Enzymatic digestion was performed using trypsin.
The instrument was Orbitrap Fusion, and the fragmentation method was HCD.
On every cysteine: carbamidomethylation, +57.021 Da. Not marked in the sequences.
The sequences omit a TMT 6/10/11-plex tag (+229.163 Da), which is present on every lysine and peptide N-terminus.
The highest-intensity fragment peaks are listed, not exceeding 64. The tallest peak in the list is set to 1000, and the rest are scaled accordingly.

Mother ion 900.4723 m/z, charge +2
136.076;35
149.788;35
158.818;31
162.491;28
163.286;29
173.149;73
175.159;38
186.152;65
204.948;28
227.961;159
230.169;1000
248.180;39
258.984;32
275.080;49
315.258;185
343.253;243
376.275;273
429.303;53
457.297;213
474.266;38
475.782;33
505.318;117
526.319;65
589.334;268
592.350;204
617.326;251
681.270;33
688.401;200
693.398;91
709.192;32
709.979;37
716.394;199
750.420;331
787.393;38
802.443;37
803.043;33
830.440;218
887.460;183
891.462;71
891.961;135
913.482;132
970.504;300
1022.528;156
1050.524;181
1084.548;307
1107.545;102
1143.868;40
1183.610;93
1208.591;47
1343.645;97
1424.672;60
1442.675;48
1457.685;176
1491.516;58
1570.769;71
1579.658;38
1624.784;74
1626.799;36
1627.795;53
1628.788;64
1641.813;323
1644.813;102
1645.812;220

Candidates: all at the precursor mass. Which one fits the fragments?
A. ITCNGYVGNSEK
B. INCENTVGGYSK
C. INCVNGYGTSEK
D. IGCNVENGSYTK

C. Number of matched b and y ions: 7 for A, 8 for B, 21 for C and 4 for D.

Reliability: confident, 99%
Assigned peaks: imm. Y = 136.076, tag ion = 230.169, internal NC = 275.080, a1 = 315.258, b1 = 343.253, y1 = 376.275, a2 = 429.303, b2 = 457.297, y2 = 505.318, a3 = 589.334, y3 = 592.350, b3 = 617.326, a4 = 688.401, y4 = 693.398, b4 = 716.394, y5 = 750.420, a5 = 802.443, b5 = 830.440, b6 = 887.460, parent-H2O++ = 891.462, parent-NH3++ = 891.961, y6 = 913.482, y7 = 970.504, a7 = 1022.528, b7 = 1050.524, y8 = 1084.548, b8 = 1107.545, y9 = 1183.610, b9 = 1208.591, y10 = 1343.645, b11 = 1424.672, y11 = 1457.685